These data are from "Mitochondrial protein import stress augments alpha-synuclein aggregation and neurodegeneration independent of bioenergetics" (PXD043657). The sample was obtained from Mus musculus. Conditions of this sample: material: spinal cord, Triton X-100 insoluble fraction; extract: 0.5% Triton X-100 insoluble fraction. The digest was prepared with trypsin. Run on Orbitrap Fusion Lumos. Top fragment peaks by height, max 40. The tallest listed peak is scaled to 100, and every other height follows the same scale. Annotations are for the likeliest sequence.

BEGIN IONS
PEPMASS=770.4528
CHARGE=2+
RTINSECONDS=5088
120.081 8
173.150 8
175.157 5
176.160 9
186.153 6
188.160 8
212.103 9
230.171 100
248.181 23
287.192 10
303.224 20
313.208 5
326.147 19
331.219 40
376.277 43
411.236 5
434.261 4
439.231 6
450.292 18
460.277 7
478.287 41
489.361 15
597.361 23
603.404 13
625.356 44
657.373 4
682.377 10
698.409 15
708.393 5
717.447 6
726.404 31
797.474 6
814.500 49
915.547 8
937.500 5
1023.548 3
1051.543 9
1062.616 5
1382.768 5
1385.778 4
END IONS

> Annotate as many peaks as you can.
{"y1": 376.277, "y2": 489.361, "y3": 603.404, "y4": 717.447, "y5": 814.500, "y6": 915.547, "y7": 1062.616, "b1": 331.219, "b2": 478.287, "b3": 625.356, "b4": 726.404, "b6": 937.500, "b7": 1051.543, "y5-NH3": 797.474, "b2-H2O": 460.277, "b4-H2O": 708.393, "a1": 303.224, "a2": 450.292, "a3": 597.361, "a4": 698.409, "a7": 1023.548, "internal-PN": 212.103, "internal-PNN": 326.147, "internal-PNNI": 439.231, "imm F": 120.081, "tag ion": 230.171}

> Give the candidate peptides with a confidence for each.
(+229.16)-TFFTPNNIK(+229.16)
Certainty: 99%

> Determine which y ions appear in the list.
y1, y2, y3, y4, y5, y6 and y7.

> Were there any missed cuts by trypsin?
None were missed.

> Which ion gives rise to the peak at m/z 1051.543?
The annotation at m/z 1051.543 is b7, which stands for the first 7 residues (TFFTPNN), charge 1+.

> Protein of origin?
Probable ATP-dependent RNA helicase DDX5 (Ddx5, Q61656), residues 443 to 451.